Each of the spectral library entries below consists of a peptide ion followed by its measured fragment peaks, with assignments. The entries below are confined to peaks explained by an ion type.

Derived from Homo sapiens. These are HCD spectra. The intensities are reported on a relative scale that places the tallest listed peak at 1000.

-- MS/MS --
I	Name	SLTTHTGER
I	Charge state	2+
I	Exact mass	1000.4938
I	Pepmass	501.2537
peak_mz	Int.	label
801.3836	794	y7
784.3572	45	y7-NH3
783.3723	69	y7-H2O
700.3361	434	y6
683.3082	22	y6-NH3
682.3266	33	y6-H2O
599.2886	436	y5
582.2623	43	y5-NH3
581.2766	33	y5-H2O
540.2772	16	b5
522.2670	17	b5-H2O
512.2827	29	a5
492.2480	67	precursor-H2O²⁺
462.2297	419	y4
457.7374	63	y8²⁺
448.7299	29	y8-H2O²⁺
445.2024	23	y4-NH3
444.2192	19	y4-H2O
441.2082	17	TTHT internal
425.1753	16	HTGE internal
401.1951	220	y7²⁺
392.1903	129	y7-H2O²⁺
385.2067	47	b4-H2O
361.1827	138	y3
350.6716	137	y6²⁺
341.6662	82	y6-H2O²⁺
340.1609	44	TTH internal
322.1512	25	TTH-H2O internal
304.1619	16	y2
302.1704	47	b3
300.1480	274	y5²⁺
296.1349	18	HTG internal
291.1429	115	y5-H2O²⁺
284.1602	86	b3-H2O
239.1136	76	TH internal
203.1027	25	TT internal
201.1232	349	b2
185.0918	50	TT-H2O internal
175.1187	155	y1
175.1082	41	TT-CO internal
173.1283	1000	a2
159.0764	27	TG internal
Confidence: 99%

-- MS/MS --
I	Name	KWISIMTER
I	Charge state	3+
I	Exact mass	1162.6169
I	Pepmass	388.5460
peak_mz	Int.	label
718.3537	40	y6-H2O
649.3368	34	y5
631.3187	22	y5-H2O
628.3815	261	b5
610.3708	108	b5-H2O
600.3878	82	a5
536.2499	795	y4
518.2393	257	y4-H2O
515.2979	347	b4
497.2867	278	b4-H2O
487.3046	41	a4
428.2657	116	b3
411.2385	23	b3-NH3
410.2556	35	b3-H2O
405.2092	1000	y3
400.2708	21	a3
315.1818	36	b2
304.1616	155	y2
300.1711	36	WI internal
298.1547	44	b2-NH3
287.1847	21	a2
287.1342	38	y2-NH3
286.1506	23	y2-H2O
272.1754	60	WI-CO internal
268.6287	34	y4²⁺
249.1473	57	b4-H2O²⁺
231.0974	52	TE internal
203.1037	49	TE-CO internal
175.1190	356	y1
159.0918	36	immonium W
158.0923	39	b2²⁺
Confidence: 99%